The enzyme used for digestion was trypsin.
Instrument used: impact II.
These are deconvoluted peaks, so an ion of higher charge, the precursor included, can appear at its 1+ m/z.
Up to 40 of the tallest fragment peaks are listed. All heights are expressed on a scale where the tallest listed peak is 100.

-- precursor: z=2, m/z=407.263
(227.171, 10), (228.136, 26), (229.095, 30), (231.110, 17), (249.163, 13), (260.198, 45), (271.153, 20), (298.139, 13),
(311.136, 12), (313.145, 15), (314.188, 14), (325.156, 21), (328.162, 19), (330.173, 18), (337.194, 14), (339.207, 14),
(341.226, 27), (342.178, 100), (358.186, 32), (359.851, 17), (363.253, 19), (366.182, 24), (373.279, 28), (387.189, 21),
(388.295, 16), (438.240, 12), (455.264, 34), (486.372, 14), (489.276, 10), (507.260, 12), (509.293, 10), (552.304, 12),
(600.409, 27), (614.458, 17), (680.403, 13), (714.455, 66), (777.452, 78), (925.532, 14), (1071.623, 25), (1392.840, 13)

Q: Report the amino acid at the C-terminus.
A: The residue is lysine (K).

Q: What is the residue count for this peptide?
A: 7 residues long.

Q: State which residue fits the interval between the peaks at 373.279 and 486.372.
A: Between the peaks lies a gap of 113.093, matching leucine or isoleucine (L/I), for which the residue mass is 113.084.

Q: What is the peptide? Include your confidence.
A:
1. VNNIIIK, near certain, 98%

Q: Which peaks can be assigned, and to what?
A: 260.198 = y2; 311.136 = b3-NH3; 328.162 = b3; 342.178 = internal NNI; 373.279 = y3; 455.264 = internal NNII; 486.372 = y4; 600.409 = y5; 714.455 = y6

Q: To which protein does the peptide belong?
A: ATPase expression protein 2, mitochondrial (AEP2, P22136), residues 492 to 498.

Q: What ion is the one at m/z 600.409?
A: m/z 600.409 corresponds to y5, i.e. the last 5 residues (NIIIK), charge 1+.

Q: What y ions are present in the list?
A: y2, y3, y4, y5 and y6.